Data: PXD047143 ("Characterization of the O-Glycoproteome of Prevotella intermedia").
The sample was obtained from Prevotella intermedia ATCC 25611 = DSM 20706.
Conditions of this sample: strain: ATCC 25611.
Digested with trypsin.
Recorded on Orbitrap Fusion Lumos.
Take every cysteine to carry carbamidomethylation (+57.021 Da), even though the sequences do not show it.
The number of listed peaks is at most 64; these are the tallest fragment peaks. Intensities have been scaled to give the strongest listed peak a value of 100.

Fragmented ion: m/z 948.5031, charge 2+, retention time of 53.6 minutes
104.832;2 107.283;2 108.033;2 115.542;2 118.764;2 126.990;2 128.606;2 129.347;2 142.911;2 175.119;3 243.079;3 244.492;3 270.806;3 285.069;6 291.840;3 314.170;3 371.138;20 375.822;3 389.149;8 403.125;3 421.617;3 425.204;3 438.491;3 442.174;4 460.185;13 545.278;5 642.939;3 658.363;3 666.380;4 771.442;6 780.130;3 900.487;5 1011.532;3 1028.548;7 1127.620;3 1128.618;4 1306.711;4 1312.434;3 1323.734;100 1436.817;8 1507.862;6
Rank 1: EMQALPVVQEILQNQR
Probability correct: 0.99
Not ruled out: n/a
PTMs: none; Calculated monoisotopic mass: 1894.9935 Da; Bond coverage: 10 of 15; Precursor neutral mass: 1894.992 Da
Ions assigned: 1323.734 [y11], 371.138 [b3-H2O], 460.185 [b4], 389.149 [b3], 1436.817 [y12], 1028.548 [y8], 771.442 [y6], 1507.862 [y13], 545.278 [y4], 900.487 [y7], 442.174 [b4-H2O], 1128.618 [y9 M+1], 1306.711 [y11-NH3], 666.380 [int. PVVQEI], 1127.620 [y9], 658.363 [y5], 1011.532 [y8-NH3], 175.119 [y1], 243.079 [b2-H2O]